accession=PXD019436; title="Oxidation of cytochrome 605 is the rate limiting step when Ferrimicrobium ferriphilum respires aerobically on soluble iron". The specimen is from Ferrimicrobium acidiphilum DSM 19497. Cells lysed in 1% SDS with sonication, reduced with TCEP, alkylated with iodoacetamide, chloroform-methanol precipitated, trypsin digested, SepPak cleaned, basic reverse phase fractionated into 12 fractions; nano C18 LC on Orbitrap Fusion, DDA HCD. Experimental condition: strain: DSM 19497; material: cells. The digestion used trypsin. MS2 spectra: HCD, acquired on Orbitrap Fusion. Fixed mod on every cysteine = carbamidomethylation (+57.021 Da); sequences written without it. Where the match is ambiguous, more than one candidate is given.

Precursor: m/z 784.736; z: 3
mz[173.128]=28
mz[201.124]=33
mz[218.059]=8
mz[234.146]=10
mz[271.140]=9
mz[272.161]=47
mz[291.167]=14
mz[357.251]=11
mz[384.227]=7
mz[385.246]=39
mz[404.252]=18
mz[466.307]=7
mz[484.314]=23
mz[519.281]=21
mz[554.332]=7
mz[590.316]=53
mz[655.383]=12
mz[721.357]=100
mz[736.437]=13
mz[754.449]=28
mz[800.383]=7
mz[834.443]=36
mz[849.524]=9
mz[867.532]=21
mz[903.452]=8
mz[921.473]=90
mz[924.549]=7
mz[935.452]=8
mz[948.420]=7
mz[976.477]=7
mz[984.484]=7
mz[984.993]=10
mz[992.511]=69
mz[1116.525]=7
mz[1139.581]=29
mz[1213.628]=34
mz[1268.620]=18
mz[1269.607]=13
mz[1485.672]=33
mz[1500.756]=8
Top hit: TVAIVGGGVIGCEFASLMADLGSK 99%
Monoisotopic mass: 2351.1865 Da; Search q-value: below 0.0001; Protein's organism: Ferrimicrobium acidiphilum
Peak assignments: a2+ = 173.128; b2+ = 201.124; int(GC) = 218.059; y2+ = 234.146; int(VGGG) = 271.140; b3+ = 272.161; y3+ = 291.167; a4+ = 357.251; b4+ = 385.246; y4+ = 404.252; b5-H2O+ = 466.307; b5+ = 484.314; y5+ = 519.281; y6+ = 590.316; b8+ = 655.383; y7+ = 721.357; b9-H2O+ = 736.437; b9+ = 754.449; y8+ = 834.443; b10-H2O+ = 849.524; b10+ = 867.532; y9+ = 921.473; b11+ = 924.549; y20++ = 984.484; y20++ M+1 = 984.993; y10+ = 992.511; y11+ = 1139.581; b13+ = 1213.628; y12+ = 1268.620; y14+ = 1485.672; b16-H2O+ = 1500.756